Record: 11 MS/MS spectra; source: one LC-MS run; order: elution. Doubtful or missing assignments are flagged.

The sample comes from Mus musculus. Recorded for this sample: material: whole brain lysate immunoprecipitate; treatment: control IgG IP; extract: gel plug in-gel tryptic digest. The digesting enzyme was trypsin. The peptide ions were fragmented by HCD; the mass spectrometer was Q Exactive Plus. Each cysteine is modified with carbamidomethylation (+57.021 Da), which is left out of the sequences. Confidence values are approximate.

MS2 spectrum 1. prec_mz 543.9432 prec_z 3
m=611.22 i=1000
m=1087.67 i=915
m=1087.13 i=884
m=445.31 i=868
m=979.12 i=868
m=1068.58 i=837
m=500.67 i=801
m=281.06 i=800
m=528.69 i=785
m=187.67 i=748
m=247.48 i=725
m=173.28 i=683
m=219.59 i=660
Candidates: not identified

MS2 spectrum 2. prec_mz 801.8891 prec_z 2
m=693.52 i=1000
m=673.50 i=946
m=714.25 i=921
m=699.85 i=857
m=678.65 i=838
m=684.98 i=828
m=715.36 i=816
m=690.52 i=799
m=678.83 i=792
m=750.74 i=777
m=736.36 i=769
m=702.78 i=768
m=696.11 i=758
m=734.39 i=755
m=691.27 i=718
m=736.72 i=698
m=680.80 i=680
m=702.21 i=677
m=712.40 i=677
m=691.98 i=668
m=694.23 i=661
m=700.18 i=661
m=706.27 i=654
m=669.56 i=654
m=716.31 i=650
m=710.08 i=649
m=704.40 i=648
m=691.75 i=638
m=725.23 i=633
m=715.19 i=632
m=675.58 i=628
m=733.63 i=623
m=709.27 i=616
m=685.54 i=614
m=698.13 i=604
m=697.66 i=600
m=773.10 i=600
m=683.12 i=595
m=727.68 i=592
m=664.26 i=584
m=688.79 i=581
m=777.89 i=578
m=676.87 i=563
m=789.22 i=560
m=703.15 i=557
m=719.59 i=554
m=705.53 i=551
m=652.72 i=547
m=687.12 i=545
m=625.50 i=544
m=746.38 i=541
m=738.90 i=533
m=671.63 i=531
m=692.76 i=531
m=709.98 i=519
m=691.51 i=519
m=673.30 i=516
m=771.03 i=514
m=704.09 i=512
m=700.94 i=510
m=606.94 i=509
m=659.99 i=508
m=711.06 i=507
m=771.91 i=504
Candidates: no reliable match

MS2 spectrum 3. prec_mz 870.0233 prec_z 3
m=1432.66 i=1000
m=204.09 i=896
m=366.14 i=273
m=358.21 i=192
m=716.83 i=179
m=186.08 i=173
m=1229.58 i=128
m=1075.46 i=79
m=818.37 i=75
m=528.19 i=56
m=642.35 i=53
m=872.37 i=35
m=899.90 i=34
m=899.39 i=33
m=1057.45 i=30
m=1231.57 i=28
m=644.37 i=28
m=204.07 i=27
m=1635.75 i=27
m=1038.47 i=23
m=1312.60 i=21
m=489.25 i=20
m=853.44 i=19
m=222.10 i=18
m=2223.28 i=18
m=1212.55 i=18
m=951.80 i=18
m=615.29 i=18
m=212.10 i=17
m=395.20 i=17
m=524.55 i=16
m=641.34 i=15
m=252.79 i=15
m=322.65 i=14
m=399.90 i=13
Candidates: no peptide assigned

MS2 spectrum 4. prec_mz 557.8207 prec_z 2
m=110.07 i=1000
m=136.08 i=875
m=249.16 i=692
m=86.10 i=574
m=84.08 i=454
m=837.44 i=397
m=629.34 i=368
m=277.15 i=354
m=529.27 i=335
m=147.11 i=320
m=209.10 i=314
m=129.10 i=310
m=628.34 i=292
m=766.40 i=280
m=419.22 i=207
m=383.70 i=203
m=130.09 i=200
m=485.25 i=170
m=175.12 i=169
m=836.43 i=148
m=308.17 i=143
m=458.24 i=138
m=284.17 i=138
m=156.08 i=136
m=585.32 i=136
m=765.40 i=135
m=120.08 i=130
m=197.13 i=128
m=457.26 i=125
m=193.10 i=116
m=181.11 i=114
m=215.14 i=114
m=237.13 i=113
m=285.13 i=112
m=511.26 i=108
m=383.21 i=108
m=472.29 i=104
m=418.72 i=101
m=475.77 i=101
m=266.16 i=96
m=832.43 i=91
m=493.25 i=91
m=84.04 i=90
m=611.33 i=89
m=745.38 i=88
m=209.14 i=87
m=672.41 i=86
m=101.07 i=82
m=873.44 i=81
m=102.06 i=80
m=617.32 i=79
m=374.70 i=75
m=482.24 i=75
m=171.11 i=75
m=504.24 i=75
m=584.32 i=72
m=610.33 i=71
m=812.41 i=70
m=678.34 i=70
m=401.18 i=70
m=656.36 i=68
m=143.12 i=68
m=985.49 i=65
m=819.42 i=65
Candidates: none found

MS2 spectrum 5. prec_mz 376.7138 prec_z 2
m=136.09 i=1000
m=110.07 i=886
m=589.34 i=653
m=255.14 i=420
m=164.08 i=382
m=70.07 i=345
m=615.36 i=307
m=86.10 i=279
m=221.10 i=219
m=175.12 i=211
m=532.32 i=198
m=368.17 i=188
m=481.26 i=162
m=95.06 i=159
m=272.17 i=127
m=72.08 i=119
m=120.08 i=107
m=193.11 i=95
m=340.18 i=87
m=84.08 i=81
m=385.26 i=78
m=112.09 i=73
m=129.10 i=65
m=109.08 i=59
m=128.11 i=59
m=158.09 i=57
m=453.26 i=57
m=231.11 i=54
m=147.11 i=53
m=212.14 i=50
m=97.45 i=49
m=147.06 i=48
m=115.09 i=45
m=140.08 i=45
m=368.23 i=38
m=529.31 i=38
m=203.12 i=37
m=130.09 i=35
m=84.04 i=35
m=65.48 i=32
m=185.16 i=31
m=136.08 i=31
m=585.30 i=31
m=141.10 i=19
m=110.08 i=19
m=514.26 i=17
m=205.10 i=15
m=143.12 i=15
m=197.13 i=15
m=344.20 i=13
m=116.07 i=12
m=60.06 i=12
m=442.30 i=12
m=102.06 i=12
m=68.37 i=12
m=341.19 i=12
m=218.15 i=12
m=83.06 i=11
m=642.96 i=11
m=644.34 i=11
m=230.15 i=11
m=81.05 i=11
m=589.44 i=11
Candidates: unassigned

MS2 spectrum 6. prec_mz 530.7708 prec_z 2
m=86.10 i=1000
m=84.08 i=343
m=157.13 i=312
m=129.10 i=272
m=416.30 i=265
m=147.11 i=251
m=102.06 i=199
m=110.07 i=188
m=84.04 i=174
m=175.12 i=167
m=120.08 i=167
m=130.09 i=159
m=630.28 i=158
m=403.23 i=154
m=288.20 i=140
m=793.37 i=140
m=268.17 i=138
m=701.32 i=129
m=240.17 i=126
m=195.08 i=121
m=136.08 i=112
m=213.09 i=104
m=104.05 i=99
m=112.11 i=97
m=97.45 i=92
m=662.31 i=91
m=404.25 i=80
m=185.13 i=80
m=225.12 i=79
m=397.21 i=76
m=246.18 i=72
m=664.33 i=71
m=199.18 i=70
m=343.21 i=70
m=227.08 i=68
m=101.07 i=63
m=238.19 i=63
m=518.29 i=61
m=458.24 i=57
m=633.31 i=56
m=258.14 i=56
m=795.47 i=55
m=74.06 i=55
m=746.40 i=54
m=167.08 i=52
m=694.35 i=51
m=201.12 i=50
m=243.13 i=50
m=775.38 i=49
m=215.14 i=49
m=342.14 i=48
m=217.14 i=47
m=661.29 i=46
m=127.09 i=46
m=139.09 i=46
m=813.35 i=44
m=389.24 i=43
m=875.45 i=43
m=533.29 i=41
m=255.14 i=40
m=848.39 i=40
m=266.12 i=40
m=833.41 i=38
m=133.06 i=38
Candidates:
1) ENQREKEK - 70%
Fragment ions: 84.04 (E-H2O immonium), 84.08 (K-NH3 immonium), 101.07 (Q immonium), 102.06 (a1), 129.10 (y1-H2O), 130.09 (y1-NH3), 147.11 (y1), 258.14 (y2-H2O), 404.25 (y3), 533.29 (y4)

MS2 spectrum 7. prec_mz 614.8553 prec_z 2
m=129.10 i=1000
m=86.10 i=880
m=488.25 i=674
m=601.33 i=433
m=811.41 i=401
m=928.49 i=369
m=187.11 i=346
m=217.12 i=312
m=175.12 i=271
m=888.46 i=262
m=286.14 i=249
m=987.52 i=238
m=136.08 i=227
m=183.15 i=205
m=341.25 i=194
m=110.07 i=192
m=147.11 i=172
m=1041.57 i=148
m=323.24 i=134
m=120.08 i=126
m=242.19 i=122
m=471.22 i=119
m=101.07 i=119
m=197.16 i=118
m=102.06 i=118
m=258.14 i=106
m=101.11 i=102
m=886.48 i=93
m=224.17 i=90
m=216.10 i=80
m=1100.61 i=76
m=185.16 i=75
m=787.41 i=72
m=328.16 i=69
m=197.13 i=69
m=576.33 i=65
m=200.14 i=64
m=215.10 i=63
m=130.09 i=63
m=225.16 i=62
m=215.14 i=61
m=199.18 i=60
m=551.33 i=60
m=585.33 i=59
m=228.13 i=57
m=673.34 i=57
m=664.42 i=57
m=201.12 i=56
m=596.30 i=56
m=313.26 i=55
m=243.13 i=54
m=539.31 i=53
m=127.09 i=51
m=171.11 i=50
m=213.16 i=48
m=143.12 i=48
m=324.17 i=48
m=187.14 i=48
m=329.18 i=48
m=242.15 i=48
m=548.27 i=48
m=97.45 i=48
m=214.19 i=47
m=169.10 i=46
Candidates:
1) KLVALYHQEK - 75%
Fragment ions: 86.10 (L/I immonium), 101.07 (Q immonium), 101.11 (a1), 102.06 (E immonium), 110.07 (H immonium), 129.10 (y1-H2O), 130.09 (y1-NH3), 136.08 (Y immonium), 147.11 (y1), 214.19 (a2), 224.17 (b2-H2O), 225.16 (b2-NH3), 242.19 (b2), 258.14 (y2-H2O), 313.26 (a3), 323.24 (b3-H2O), 341.25 (b3), 888.46 (y7), 987.52 (y8), 1100.61 (y9)

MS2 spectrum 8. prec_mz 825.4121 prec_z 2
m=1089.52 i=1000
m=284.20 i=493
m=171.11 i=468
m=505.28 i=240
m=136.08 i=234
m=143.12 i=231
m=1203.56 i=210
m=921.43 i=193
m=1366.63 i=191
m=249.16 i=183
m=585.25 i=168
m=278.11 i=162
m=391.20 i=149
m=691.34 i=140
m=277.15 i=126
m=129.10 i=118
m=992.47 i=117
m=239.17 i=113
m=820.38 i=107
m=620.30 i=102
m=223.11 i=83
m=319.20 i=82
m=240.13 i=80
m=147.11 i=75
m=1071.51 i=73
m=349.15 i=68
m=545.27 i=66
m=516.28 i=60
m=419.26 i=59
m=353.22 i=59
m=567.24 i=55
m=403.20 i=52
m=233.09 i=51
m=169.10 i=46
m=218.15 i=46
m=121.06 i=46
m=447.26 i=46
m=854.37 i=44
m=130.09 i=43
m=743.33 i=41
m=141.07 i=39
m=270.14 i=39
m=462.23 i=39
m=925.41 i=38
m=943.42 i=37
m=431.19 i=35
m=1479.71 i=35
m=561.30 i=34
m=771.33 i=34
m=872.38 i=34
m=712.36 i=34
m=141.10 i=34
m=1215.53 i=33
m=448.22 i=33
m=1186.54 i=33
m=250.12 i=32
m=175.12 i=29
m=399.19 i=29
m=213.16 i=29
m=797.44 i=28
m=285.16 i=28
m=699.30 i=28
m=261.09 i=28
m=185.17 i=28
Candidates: unknown

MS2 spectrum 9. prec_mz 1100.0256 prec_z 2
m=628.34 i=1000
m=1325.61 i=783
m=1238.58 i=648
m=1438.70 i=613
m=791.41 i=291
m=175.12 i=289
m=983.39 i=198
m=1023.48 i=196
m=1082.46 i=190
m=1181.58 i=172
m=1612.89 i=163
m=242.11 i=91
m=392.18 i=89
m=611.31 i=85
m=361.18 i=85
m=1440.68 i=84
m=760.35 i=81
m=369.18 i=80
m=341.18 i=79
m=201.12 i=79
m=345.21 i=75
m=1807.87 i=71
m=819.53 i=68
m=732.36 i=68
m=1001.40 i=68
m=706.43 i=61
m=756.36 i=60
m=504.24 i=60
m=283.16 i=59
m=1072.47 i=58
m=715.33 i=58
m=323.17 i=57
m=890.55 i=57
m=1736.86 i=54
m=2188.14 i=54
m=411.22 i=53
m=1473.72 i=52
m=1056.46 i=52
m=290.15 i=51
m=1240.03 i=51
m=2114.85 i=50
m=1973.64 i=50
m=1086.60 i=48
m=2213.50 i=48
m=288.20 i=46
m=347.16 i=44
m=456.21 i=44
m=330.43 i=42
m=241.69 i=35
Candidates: unassigned

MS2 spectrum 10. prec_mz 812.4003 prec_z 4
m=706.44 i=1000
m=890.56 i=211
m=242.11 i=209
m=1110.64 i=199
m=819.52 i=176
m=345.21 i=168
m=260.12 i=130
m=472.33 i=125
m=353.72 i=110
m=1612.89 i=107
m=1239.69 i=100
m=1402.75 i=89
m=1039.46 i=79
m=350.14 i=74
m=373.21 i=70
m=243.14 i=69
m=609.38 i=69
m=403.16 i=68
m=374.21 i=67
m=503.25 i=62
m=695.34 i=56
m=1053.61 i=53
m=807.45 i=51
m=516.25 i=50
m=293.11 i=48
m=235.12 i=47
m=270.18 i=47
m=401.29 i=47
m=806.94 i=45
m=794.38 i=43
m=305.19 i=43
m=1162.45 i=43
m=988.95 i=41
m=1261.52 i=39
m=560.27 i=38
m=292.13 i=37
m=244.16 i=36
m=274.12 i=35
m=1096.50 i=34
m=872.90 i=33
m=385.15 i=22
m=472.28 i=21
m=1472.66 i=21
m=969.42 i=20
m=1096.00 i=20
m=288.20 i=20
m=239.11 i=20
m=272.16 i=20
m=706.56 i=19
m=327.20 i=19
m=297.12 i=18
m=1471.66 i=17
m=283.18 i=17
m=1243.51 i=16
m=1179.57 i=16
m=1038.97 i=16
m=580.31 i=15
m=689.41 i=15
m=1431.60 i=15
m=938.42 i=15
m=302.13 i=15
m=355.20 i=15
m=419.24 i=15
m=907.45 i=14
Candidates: unidentified

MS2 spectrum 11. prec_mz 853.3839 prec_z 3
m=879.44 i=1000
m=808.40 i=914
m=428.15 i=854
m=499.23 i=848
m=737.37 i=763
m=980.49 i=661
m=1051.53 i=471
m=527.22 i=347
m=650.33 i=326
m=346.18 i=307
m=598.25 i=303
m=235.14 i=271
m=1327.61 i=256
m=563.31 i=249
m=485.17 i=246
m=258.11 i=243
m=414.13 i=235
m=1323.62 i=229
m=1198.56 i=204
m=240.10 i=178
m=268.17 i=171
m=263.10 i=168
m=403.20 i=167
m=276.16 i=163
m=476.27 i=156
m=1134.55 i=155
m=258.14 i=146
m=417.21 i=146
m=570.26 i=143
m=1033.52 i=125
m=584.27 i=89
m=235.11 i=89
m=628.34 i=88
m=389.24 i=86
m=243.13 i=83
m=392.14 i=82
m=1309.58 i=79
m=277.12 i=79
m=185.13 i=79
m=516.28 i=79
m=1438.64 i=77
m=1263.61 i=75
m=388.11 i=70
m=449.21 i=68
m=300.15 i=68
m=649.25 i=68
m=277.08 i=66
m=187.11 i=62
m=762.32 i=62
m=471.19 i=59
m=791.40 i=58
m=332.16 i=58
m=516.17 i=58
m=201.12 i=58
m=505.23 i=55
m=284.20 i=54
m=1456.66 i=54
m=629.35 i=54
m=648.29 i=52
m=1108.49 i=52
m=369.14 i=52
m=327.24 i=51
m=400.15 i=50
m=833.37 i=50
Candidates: unassigned